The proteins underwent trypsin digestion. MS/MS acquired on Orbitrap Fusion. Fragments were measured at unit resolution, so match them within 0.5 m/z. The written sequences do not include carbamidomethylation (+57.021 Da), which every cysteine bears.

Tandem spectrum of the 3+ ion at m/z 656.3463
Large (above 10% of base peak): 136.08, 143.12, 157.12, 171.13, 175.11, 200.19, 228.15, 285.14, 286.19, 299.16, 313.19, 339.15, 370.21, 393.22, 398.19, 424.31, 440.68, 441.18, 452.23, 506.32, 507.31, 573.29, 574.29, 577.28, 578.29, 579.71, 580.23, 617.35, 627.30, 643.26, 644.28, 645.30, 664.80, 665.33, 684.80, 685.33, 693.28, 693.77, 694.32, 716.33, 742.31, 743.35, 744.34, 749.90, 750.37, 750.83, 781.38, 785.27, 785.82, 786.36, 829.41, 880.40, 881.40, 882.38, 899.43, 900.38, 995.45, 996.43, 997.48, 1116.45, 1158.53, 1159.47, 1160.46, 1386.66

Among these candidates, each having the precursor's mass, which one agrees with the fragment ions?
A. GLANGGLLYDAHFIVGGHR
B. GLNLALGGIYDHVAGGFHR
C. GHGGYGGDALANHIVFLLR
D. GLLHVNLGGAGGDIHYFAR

B, GLNLALGGIYDHVAGGFHR.

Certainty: 0.99
Ions assigned: 644.28 (y6), 743.35 (y7), 285.14 (b3), 750.37 (y14^2), 785.82 (y15^2), 645.30 (y6+i), 693.77 (y13^2), 1158.53 (y10), 573.29 (y5), 880.40 (y8), 175.11 (y1), 143.12 (a2), 136.08 (Y immonium), 995.45 (y9), 744.34 (y7+i), 171.13 (b2), 580.23 (y10^2), 440.68 (y8^2), 574.29 (y5+i), 452.23 (b5-NH3), 370.21 (a4), 627.30 (y6-NH3 or y11-H2O^2), 398.19 (b4), 664.80 (y12^2), 157.12 (y1-H2O), 899.43 (y17^2), 684.80 (y13-NH3^2 or y13-H2O^2)